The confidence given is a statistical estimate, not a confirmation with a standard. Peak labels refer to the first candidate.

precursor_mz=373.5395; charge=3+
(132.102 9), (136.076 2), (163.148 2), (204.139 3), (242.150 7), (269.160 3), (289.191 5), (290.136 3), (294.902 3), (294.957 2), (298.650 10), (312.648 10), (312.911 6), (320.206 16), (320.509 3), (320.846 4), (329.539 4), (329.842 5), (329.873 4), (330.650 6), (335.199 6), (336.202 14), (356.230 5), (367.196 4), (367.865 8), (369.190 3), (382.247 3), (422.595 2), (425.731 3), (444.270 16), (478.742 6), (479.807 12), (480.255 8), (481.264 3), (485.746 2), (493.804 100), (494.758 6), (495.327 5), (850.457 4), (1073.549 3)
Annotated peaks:
m/z 132.102: y1+
m/z 269.160: y2+
m/z 382.247: y3+
m/z 495.327: y4+
m/z 335.199: y8+++
m/z 312.648: b5++
m/z 369.190: b6++
m/z 850.457: b7+
m/z 425.731: b7++
m/z 485.746: b8-NH3++
m/z 367.865: prec-NH3+++
Best candidate: DRSQHLLHL
Reliability: high
PTMs: none | Calculated mass: 1117.5992 Da | Share of listed intensity explained: 17% | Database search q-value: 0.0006 | Source protein: mRNA decay activator protein ZFP36L2 (ZFP36L2, P47974) | Neutral mass: 1117.597 Da | Order taken from the database: R2-H5

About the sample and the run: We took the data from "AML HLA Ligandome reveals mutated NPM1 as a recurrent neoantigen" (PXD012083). Species: Homo sapiens. Sample conditions: material: peripheral blood mononuclear cells; clinical group: acute myeloid leukemia; extract: HLA-bound peptides (immunoprecipitation). Protease treatment was omitted before the peptides were measured. MS/MS fragmentation: CID.